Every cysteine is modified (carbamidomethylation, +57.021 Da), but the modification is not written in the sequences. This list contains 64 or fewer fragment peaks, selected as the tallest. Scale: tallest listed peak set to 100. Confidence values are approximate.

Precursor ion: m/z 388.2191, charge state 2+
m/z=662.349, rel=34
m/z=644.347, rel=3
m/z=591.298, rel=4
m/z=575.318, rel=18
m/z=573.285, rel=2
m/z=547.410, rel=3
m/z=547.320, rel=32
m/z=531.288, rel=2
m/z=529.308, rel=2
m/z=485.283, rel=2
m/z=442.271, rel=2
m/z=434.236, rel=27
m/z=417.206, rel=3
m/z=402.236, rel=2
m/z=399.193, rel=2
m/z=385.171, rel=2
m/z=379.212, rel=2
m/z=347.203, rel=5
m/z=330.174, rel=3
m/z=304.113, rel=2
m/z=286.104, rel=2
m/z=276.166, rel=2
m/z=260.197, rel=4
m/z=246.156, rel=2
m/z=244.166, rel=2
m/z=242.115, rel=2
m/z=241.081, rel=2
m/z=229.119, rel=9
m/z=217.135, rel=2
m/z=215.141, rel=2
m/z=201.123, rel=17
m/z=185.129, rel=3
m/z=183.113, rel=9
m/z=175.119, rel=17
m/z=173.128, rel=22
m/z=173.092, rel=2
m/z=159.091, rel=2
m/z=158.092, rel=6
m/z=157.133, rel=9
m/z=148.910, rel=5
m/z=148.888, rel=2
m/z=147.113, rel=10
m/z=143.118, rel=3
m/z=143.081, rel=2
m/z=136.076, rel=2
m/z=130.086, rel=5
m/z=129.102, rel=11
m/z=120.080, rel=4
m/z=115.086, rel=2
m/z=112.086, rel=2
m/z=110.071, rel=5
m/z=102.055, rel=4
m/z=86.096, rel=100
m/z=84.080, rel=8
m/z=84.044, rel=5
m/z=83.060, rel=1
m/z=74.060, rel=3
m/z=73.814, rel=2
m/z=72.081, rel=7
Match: LDISTAR
Est. probability: 99%
Mods: none | Molecular formula: C32H58N10O12 | Calculated monoisotopic mass: 774.4236 Da | Error: +0.1 ppm | Protein match: CERLI1-like PH domain-containing protein (TGME49_315160, A0A125YS78) | Location: 391-397
Peak identities: 74.060 [Imm-T], 86.096 [Imm-L/I], 112.086 [Imm-R-NH3], 158.092 [y1-NH3], 173.092 [int. TA], 175.119 [y1], 201.123 [a2], 229.119 [b2], 246.156 [y2], 330.174 [y3-NH3], 347.203 [y3], 379.212 [prec-H2O++], 417.206 [y4-NH3], 434.236 [y4], 529.308 [y5-H2O], 547.320 [y5], 662.349 [y6]

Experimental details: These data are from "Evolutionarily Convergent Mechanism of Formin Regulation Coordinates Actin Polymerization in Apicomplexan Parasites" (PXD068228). The biological source of the sample is Toxoplasma gondii ME49. Experimental condition: strain: ME49; extract: in-gel tryptic digest. Proteolytic enzyme: trypsin. Mass spectrometer: Orbitrap Eclipse.